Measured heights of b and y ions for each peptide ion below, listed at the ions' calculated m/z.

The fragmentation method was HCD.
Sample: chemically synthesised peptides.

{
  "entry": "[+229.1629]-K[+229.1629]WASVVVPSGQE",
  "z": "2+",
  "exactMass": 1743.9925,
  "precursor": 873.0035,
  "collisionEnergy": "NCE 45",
  "x": [148.060,276.119,333.140,420.173,517.225,565.360,587.428,773.507,844.545,931.577,1030.645,1129.713],
  "ab": [6,9,6,6,15,21,100,38,50,88,26,9],
  "ion": ["y1","y2","y3","y4","y5","b6(2+)","b1","b2","b3","b4","b5","b6"]
}

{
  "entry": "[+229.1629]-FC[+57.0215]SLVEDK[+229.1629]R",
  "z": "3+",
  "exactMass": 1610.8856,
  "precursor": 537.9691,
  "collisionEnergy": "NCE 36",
  "x": [175.119,266.692,324.206,377.239,438.261,494.803,532.377,537.269,618.334,624.301,647.404,719.394,737.385,776.446,836.454,875.515,965.496,1075.631,1080.523],
  "ab": [12,100,10,5,1,1,5,3,8,13,1,10,14,2,6,2,5,1,32],
  "ion": ["y1","y2(2+)","y3(2+)","b1","y5(2+)","y6(2+)","y2","b2","y8(2+)","b3","y3","b8(2+)","b4","y4","b5","y5","b6","y7","b7"]
}

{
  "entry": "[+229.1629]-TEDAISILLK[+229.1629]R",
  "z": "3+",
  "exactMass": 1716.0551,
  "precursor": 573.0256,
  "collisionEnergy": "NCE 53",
  "x": [175.119,323.234,331.218,460.260,479.834,532.377,571.895,575.287,645.461,646.325,758.545,759.409,846.441,871.629,958.661,1071.745],
  "ab": [39,1,10,15,2,2,1,100,2,48,3,13,11,1,4,1],
  "ion": ["y1","y3(2+)","b1","b2","y6(2+)","y2","y8(2+)","b3","y3","b4","y4","b5","b6","y5","y6","y7"]
}

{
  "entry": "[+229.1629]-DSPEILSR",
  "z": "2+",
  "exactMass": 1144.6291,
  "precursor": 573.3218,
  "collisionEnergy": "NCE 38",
  "x": [175.119,262.151,345.197,375.235,432.229,488.319,529.282,617.362,658.325,714.414,771.409,801.446,884.493,971.525],
  "ab": [74,11,55,8,30,40,2,3,100,23,59,67,18,9],
  "ion": ["y1","y2","b1","y3","b2","y4","b3","y5","b4","y6","b5","y7","b6","b7"]
}

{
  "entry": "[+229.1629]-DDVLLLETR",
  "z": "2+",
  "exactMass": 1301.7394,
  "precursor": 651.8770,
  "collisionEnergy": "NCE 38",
  "x": [175.119,276.167,345.197,405.209,460.224,518.293,559.292,631.377,672.377,744.461,785.461,843.530,898.545,958.557,1027.587,1128.635],
  "ab": [33,100,15,3,36,3,18,4,30,4,24,11,8,6,8,2],
  "ion": ["y1","y2","b1","y3","b2","y4","b3","y5","b4","y6","b5","y7","b6","y8","b7","b8"]
}

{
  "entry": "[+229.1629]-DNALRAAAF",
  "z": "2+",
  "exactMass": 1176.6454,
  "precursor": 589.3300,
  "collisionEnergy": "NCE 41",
  "x": [166.086,237.123,345.197,400.235,435.753,459.240,471.272,506.790,530.277,535.299,643.361,648.383,719.420,833.463,941.537],
  "ab": [26,14,26,34,7,28,10,6,100,7,37,6,8,56,1],
  "ion": ["y1","y2","b1","b5(2+)","b6(2+)","b2","b7(2+)","b8(2+)","b3","y5","b4","y6","y7","y8","b7"]
}

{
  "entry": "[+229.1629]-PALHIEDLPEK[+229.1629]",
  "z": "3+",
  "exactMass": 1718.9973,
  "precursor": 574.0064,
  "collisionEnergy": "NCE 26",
  "x": [301.689,324.705,358.231,376.276,381.247,445.768,503.282,505.318,511.344,559.824,602.371,608.350,648.403,715.455,761.487,830.482,959.525,1005.557,1118.641],
  "ab": [26,29,2,7,12,19,100,7,10,38,91,2,12,9,2,10,12,3,5],
  "ion": ["y3(2+)","b4(2+)","y4(2+)","y1","b5(2+)","b6(2+)","b7(2+)","y2","b3","b8(2+)","y3","b9(2+)","b4","y4","b5","y5","y6","b7","b8"]
}

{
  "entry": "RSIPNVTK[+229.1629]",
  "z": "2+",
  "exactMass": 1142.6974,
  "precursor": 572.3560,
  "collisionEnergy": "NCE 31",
  "x": [244.140,357.224,376.276,394.247,477.323,568.320,576.392,667.389,690.435,768.436,787.488,900.572,987.604],
  "ab": [6,16,56,29,49,11,14,5,9,12,64,14,100],
  "ion": ["b2","b3","y1","y5(2+)","y2","b5","y3","b6","y4","b7","y5","y6","y7"]
}

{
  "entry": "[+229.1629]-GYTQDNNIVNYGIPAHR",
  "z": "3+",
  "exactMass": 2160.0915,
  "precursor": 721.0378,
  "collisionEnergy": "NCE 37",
  "x": [175.119,240.638,287.192,312.178,383.215,450.255,464.243,480.268,551.303,593.352,650.373,679.361,794.388,813.437,908.431,927.480,1022.474,1026.548,1135.558,1234.627],
  "ab": [61,6,10,9,7,43,12,99,49,9,59,47,60,42,45,78,100,65,13,4],
  "ion": ["y1","y4(2+)","b1","y2","y3","b2","y8(2+)","y4","b3","y5","y6","b4","b5","y7","b6","y8","b7","y9","b8","b9"]
}

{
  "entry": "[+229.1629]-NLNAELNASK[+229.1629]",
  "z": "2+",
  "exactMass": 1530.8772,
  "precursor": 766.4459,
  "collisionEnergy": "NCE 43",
  "x": [344.213,376.276,457.297,463.308,534.345,571.340,642.377,648.388,761.472,771.420,884.504,890.514,961.552,998.547,1069.584,1075.594],
  "ab": [100,29,30,25,19,45,20,16,11,34,8,4,3,7,2,3],
  "ion": ["b1","y1","b2","y2","y3","b3","b4","y4","y5","b5","b6","y6","y7","b7","b8","y8"]
}

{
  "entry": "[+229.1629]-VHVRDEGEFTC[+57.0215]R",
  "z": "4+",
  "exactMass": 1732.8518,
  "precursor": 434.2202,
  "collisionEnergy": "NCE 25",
  "x": [175.119,218.602,233.652,279.503,292.136,322.517,329.239,335.150,341.524,361.237,384.538,418.751,436.197,466.298,483.272,511.783,576.304,583.266,585.254,634.788,649.838],
  "ab": [5,5,3,2,8,3,2,21,8,1,17,4,49,3,6,34,100,22,2,2,13],
  "ion": ["y1","y3(2+)","b2(2+)","b5(3+)","y4(2+)","b6(3+)","b1","y2","b7(3+)","b4(2+)","b8(3+)","b5(2+)","y3","b2","b6(2+)","b7(2+)","b8(2+)","y4","y9(2+)","y10(2+)","b9(2+)"]
}